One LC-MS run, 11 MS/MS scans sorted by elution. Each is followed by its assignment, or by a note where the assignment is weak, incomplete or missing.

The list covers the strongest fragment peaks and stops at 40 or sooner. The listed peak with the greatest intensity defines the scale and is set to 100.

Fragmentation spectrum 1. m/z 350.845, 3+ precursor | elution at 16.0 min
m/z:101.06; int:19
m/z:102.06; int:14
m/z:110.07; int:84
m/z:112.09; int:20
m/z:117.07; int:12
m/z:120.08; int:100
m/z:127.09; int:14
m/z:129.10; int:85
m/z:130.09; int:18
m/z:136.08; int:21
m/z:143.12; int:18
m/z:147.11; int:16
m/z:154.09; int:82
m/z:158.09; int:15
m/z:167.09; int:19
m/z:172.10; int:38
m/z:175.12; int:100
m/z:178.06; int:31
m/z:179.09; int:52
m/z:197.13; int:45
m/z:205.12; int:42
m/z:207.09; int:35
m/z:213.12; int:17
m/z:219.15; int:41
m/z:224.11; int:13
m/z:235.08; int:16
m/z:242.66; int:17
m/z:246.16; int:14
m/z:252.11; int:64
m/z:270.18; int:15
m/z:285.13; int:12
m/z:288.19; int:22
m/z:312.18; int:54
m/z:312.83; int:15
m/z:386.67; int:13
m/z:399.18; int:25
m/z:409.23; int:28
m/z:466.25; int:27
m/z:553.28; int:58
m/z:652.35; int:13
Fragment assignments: {"y1 +R": 175.12, "y2 +H": 312.18, "y3 +P": 409.23, "y3 2+": 205.12, "y4 +G": 466.25, "y5 +S": 553.28, "y6 +V": 652.35, "y8 3+ +HF": 312.83, "b2 +(cam)-GH": 252.11, "b3 +F": 399.18, "y1-NH3": 158.09, "a2": 224.11, "internal HF": 285.13, "imm. H": 110.07, "imm. R-NH3": 112.09, "imm. F": 120.08}
Possible peptides: {"(cam)-GHFVSGPHR": "low", "GH(cam)FVSGPHR": "very low"}
Measured neutral mass: 1049.513 Da

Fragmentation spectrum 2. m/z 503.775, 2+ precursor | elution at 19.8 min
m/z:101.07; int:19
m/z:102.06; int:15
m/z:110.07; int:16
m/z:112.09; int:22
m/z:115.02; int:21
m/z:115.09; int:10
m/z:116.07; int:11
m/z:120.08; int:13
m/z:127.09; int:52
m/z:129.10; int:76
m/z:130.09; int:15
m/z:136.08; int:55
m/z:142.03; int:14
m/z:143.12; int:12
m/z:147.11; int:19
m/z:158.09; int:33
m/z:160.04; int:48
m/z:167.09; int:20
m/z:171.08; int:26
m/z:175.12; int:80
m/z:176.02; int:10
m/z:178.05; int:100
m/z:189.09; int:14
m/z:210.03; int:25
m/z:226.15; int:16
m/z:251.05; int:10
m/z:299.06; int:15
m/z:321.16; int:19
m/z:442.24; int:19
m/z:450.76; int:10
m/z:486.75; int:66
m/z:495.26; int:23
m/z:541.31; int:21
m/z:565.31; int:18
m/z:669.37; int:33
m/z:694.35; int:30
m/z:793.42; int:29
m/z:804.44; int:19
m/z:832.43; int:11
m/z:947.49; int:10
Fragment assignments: {"y1 +R": 175.12, "y4 +VQY": 565.31, "y5 +E": 694.35, "y6 +V": 793.42, "b3 +(cam)-RVE": 442.24, "b4 +V": 541.31, "b5 +Q": 669.37, "b6 +Y": 832.43, "y1-NH3": 158.09, "y2-NH3": 321.16, "a6": 804.44, "p-NH3 2+": 495.26, "imm. Q": 101.07, "imm. E": 102.06, "imm. R-NH3": 112.09, "imm. Y": 136.08}
Possible peptides: {"(cam)-RVEVQYR": "medium"}
Measured neutral mass: 1005.535 Da

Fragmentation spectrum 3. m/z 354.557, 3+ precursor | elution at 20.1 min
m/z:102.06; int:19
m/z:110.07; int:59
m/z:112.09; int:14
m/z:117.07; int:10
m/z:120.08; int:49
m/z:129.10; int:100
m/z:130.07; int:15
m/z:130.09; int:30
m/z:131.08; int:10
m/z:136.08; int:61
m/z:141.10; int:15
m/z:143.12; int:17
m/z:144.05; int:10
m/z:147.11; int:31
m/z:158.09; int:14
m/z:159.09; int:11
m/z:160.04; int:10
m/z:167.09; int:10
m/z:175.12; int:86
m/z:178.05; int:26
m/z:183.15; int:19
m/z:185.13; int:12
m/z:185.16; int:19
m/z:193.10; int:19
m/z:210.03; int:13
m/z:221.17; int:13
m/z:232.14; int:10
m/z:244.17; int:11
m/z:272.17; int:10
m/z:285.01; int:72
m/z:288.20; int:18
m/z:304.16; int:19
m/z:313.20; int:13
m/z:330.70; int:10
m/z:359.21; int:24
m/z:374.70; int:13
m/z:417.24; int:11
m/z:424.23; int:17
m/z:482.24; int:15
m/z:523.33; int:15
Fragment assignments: {"y1 +K": 147.11, "b2 +(cam)-RV": 313.20, "b4 +PI": 523.33, "b5 2+ +H": 330.70, "b6 2+ +G": 359.21, "y1-H2O": 129.10, "y1-NH3": 130.09, "imm. H": 110.07, "imm. R-NH3": 112.09}
Possible peptides: {"(cam)-RVPIHGVVK": "low"}
Measured neutral mass: 1060.649 Da

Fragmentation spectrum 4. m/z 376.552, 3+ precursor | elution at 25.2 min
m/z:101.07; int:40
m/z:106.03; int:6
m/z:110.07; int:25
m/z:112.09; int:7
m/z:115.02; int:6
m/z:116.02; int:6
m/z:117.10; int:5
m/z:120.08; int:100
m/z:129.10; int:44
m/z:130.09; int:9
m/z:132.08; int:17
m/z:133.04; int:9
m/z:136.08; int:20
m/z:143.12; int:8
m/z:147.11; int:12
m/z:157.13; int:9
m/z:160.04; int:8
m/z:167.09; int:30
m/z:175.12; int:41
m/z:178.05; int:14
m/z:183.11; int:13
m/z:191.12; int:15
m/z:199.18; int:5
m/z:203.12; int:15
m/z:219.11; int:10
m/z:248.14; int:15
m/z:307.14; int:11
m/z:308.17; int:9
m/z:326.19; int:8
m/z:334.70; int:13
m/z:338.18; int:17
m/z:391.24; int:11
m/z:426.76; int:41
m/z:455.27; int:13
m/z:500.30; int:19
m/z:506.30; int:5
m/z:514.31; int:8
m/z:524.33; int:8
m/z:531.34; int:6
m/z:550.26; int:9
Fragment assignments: -
Possible peptides: no reliable match
Measured neutral mass: 1126.634 Da

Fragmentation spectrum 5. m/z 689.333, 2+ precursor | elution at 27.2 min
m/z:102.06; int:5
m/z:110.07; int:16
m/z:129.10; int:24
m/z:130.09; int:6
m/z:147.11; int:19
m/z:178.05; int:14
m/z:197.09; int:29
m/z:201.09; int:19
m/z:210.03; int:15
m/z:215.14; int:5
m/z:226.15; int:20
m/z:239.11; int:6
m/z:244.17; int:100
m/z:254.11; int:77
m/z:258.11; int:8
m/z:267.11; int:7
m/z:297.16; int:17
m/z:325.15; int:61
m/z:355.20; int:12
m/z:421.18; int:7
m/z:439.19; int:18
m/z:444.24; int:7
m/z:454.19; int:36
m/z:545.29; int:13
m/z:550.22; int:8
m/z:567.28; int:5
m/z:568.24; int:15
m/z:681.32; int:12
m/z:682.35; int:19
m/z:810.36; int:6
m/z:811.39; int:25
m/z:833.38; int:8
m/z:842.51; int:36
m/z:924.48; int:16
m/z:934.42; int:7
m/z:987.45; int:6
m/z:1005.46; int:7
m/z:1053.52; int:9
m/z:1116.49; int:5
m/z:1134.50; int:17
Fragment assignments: {"y1 +K": 147.11, "y2 +P": 244.17, "y4 +AE": 444.24, "y5 +T": 545.29, "y6 +H": 682.35, "y7 +E": 811.39, "y8 +I": 924.48, "y9 +E": 1053.52, "b2 +VN(-nh3)": 197.09, "b3 +G": 254.11, "b4 +A": 325.15, "b5 +E": 454.19, "b6 +I": 567.28, "b8 +EH": 833.38, "b9 +T": 934.42, "b10 +A": 1005.46, "b11 +E": 1134.50, "y1-H2O": 129.10, "y1-NH3": 130.09, "y2-H2O": 226.15, "y3-H2O": 355.20, "b10-H2O": 987.45, "b11-H2O": 1116.49, "a4": 297.16, "internal AE": 201.09, "internal HT": 239.11, "internal GAE": 258.11, "internal EH": 267.11, "internal EHTA": 439.19, "imm. E": 102.06, "imm. H": 110.07}
Possible peptides: {"VN(-nh3)GAEIEHTAEPK": "medium"}
Measured neutral mass: 1376.651 Da

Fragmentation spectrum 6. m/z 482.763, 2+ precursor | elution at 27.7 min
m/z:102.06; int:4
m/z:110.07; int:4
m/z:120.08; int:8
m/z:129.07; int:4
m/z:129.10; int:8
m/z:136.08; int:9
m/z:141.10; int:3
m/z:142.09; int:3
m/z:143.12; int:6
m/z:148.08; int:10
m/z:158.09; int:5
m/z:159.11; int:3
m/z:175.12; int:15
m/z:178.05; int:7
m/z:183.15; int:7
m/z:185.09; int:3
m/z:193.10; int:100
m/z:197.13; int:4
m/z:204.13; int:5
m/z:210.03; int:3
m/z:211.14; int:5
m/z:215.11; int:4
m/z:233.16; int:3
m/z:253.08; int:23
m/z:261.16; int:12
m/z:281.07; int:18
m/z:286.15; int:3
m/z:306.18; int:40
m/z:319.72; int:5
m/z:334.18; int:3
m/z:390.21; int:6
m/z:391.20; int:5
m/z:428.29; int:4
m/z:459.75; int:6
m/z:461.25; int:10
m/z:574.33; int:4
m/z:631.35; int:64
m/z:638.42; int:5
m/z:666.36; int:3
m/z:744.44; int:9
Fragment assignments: {"y1 +R": 175.12, "y4 +ASG": 390.21, "y6 +YI": 666.36, "b2 +SP": 185.09, "b5 +LYI": 574.33, "y1-NH3": 158.09, "y2-NH3": 215.11, "imm. Y": 136.08}
Possible peptides: {"SPLYIASGR selected as M+1": "low"}
Measured neutral mass: 963.511 Da (M+1 peak)

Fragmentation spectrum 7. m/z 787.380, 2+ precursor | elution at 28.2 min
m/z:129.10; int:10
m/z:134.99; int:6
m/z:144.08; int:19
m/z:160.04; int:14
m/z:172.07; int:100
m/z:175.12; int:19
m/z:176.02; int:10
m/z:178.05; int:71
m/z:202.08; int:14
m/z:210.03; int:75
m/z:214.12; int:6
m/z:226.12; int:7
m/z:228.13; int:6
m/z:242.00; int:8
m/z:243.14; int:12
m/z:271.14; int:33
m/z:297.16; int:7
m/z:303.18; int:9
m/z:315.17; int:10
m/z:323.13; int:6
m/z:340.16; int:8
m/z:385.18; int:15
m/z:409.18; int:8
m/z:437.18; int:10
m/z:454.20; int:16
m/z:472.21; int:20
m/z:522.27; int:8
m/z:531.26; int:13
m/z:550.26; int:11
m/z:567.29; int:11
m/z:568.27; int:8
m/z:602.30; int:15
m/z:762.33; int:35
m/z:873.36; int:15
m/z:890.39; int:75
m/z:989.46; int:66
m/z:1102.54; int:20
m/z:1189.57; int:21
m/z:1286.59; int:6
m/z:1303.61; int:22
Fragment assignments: {"y1 +R": 175.12, "y2 +Q": 303.18, "y4 +NN": 531.26, "y5 +A": 602.30, "y6 +C(cam)": 762.33, "y7 +Q": 890.39, "y8 +V": 989.46, "y9 +L": 1102.54, "y10 +S": 1189.57, "y11 +N": 1303.61, "b2 +(cam)-GG": 172.07, "b3 +V": 271.14, "b4 +N": 385.18, "b5 +S": 472.21, "y7-NH3": 873.36, "y11-NH3": 1286.59, "b5-H2O": 454.20, "b6-H2O": 567.29, "b6-NH3": 568.27, "a2": 144.08, "a3": 243.14, "internal NS": 202.08, "internal VN": 214.12, "internal VQ": 228.13, "internal NSL-H2O": 297.16, "internal NSL": 315.17}
Possible peptides: {"(cam)-GGVNSLVQC(cam)ANNQR": "medium"}
Measured neutral mass: 1572.745 Da

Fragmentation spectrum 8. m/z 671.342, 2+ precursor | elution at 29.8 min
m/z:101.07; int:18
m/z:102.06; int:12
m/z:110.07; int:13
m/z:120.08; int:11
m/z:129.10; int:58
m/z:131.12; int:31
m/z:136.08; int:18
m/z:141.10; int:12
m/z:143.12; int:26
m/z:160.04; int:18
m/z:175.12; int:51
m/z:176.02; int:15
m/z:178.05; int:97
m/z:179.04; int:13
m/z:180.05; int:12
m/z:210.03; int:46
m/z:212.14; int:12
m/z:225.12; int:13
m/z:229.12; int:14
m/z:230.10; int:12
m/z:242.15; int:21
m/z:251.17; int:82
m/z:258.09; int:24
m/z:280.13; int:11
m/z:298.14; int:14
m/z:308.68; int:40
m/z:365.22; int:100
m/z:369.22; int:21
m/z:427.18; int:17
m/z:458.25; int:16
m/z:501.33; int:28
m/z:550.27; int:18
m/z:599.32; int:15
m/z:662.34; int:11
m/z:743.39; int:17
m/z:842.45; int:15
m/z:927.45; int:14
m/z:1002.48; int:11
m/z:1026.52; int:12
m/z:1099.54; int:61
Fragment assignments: {"y1 +R": 175.12, "y3 +PP": 369.22, "y6 +TC(cam)L": 743.39, "y7 +V": 842.45, "y8 +C(cam)": 1002.48, "y9 +P": 1099.54, "y9 2+": 550.27, "b2 +LQ": 242.15, "b2-NH3": 225.12, "imm. Q": 101.07}
Possible peptides: {"LQPC(cam)VTC(cam)LPPR selected as M+1": "fairly high"}
Cleavages seen: 6 of 10
Measured neutral mass: 1340.669 Da (M+1 peak)

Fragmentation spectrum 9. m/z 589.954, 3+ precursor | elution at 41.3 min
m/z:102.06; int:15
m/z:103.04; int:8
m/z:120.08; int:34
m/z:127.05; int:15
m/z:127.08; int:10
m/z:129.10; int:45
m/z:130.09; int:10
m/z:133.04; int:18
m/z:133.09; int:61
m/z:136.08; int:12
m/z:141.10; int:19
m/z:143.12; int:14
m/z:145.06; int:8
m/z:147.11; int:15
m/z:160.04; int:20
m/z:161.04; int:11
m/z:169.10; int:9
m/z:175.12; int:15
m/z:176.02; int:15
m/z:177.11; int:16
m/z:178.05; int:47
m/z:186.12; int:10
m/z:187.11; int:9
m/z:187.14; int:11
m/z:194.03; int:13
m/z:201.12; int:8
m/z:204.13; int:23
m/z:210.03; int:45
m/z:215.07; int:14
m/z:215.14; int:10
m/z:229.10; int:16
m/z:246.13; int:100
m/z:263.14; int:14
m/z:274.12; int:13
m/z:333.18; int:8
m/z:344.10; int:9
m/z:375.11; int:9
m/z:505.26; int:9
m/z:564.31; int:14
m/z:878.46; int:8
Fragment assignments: -
Possible peptides: none found
Measured neutral mass: 1766.840 Da

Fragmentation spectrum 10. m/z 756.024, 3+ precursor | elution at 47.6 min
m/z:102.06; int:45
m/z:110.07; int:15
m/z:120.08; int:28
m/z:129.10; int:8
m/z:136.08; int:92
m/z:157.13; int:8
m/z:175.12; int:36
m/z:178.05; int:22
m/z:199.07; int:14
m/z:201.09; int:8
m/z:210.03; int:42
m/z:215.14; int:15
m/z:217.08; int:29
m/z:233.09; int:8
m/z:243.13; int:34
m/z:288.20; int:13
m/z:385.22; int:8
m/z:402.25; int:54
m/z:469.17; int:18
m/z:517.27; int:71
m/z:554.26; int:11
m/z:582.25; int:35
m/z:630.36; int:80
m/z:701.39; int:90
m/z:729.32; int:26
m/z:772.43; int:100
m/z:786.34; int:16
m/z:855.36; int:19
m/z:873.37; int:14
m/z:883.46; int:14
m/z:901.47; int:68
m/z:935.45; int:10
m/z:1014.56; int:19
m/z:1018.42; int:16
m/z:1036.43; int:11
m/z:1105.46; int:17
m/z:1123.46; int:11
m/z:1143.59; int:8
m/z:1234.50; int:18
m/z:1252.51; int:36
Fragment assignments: {"y1 +R": 175.12, "y2 +L": 288.20, "y3 +N": 402.25, "y4 +D": 517.27, "y5 +L": 630.36, "y6 +A": 701.39, "y7 +A": 772.43, "y8 +E": 901.47, "y9 +L": 1014.56, "y10 +E": 1143.59, "b4": 469.17, "b5 +L": 582.25, "b6 +F": 729.32, "b7 +G": 786.34, "b8 +S": 873.37, "b9 +Y": 1036.43, "b10 +S": 1123.46, "b11 +E": 1252.51, "y3-NH3": 385.22, "y8-H2O": 883.46, "b8-H2O": 855.36, "b9-H2O": 1018.42, "b10-H2O": 1105.46, "b11-H2O": 1234.50, "a5": 554.26, "internal SE-H2O": 199.07, "internal EA": 201.09, "internal EL-CO": 215.14, "internal SE": 217.08, "internal EL": 243.13, "imm. E": 102.06, "imm. H": 110.07, "imm. F": 120.08, "imm. Y": 136.08}
Possible peptides: {"SDEHLFGSYSELEAALDNLR": "high"}
Cleavages seen: 16 of 19
Measured neutral mass: 2265.050 Da
Cleavage: one end was not made by the enzyme

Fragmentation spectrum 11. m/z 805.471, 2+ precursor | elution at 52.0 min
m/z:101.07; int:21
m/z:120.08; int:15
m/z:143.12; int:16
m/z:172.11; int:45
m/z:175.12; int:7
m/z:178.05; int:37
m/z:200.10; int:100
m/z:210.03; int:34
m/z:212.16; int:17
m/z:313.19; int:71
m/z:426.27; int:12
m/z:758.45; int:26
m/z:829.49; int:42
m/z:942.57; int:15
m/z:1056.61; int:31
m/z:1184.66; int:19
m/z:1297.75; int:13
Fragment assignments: {"y1 +R": 175.12, "y8": 758.45, "y9 +A": 829.49, "y10 +L": 942.57, "y11 +N": 1056.61, "y12 +Q": 1184.66, "y13 +L": 1297.75, "b2 +(cam)-AA": 200.10, "b3 +L": 313.19, "b4 +L": 426.27, "a1": 101.07, "a2": 172.11}
Possible peptides: {"(cam)-AALLQNLAGALTALGR": "medium"}
Measured neutral mass: 1608.927 Da

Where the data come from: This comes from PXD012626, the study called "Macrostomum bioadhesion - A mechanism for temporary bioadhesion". The sample was taken from Macrostomum lignano. Sample details: strain: DV1; material: adhesive footprints. The protease used was trypsin. Instrument: Q Exactive; fragmentation: HCD.